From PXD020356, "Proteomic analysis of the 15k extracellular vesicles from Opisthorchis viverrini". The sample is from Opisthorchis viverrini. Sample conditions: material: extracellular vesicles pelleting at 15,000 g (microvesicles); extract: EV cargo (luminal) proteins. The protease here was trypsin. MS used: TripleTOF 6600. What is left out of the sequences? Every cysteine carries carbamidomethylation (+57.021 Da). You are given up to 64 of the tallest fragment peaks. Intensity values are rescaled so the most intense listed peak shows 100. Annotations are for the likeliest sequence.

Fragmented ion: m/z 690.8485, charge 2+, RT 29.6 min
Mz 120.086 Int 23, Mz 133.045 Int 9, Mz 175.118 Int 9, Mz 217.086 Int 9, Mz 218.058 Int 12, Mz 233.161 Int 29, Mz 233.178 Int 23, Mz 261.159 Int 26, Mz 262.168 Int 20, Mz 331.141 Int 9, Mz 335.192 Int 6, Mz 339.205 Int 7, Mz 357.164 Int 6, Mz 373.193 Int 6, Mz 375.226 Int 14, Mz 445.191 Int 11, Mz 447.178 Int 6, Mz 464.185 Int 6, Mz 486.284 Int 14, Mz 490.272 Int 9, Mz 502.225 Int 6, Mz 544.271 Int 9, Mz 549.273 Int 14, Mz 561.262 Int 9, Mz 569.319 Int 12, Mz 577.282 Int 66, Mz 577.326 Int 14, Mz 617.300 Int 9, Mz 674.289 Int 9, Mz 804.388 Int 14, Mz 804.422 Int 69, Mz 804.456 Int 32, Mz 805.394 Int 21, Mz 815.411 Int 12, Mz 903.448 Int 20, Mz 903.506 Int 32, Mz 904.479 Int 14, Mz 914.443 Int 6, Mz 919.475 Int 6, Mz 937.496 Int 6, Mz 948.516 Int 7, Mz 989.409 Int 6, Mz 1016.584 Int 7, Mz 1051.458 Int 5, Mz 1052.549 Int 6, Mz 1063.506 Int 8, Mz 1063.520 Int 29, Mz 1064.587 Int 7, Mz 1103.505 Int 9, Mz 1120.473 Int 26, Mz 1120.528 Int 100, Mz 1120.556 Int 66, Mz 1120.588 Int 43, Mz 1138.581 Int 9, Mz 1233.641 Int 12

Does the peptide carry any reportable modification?
None to report.

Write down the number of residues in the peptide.
A total of 12 residues.

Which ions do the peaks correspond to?
175.12 y1 | 233.16 a2 | 261.16 b2 | 331.14 internal LGC | 577.28 b5 | 674.29 b6-17 | 804.42 b7 | 903.51 y8 | 1063.52 y9 | 1103.51 y10-17 | 1120.53 y10 | 1233.64 y11

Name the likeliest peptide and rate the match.
1. FLGCVNLSDLSR [99%]

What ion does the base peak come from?
m/z: 1120.528 | Ion: y10 | Description: the last 10 residues (GCVNLSDLSR), charge 1+

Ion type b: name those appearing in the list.
b2, b5 and b7.

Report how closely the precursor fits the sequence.
Since the calculated m/z is 690.8506, the error works out to -3.1 ppm.